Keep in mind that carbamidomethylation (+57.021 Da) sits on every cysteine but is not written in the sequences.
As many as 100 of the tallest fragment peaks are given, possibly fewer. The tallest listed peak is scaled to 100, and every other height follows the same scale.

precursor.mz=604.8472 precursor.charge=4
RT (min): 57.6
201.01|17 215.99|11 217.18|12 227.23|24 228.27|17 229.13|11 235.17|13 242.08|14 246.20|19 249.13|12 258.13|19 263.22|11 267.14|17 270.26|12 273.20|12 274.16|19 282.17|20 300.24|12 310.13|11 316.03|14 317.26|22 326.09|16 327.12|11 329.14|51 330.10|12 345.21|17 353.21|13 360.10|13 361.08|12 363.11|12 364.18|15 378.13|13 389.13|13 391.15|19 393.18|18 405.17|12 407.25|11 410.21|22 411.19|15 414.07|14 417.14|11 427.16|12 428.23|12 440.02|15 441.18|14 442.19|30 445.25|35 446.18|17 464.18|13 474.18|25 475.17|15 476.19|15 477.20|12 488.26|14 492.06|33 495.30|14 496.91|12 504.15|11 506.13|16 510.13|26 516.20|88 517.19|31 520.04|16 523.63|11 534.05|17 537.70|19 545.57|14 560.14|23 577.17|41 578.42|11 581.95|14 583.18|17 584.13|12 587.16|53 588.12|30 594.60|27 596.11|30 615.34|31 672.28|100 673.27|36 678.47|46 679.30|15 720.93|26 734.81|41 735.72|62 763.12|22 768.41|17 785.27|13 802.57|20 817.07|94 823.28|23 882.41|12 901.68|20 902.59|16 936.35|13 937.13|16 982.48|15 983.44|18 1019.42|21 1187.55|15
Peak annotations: y2 = 246.20 | y3 = 317.26 | y4 = 445.25 | y5 = 516.20 | y6 = 615.34 | y7 = 672.28 | y8 = 785.27 | b6^2 = 263.22 | b11 = 1187.55 | b11^2 = 594.60 | b13^2 = 678.47 | b14^2 = 734.81 | b17^2 = 901.68 | y4-H2O = 427.16 | y5 M+1 = 517.19 | y7 M+1 = 673.27
What it could be:
  GAKPNGWLLHIPAIYLGVAQAAR, probability 99%
Formula: C113H178N32O27 | Theoretical neutral mass: 2415.3539 Da | Precursor error: +2.4 ppm | Share of listed intensity explained: 26% | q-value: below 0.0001 | Protein: Putative acyl-CoA dehydrogenase YdbM (ydbM, P96608) | Neutral mass: 2415.360 Da | Order taken from the database: G1-G6, W7-I11, P12-A13, A22-R23

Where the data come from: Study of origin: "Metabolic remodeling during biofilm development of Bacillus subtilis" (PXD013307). The sample material stems from Bacillus subtilis subsp. subtilis NCIB 3610 = ATCC 6051 = DSM 10. Experimental condition: strain: NCIB 3610; material: pellicle biofilm cells; time: 32 h. Proteolysis was carried out with trypsin. The spectra were recorded with HCD fragmentation. Fragment tolerance: 0.5 m/z.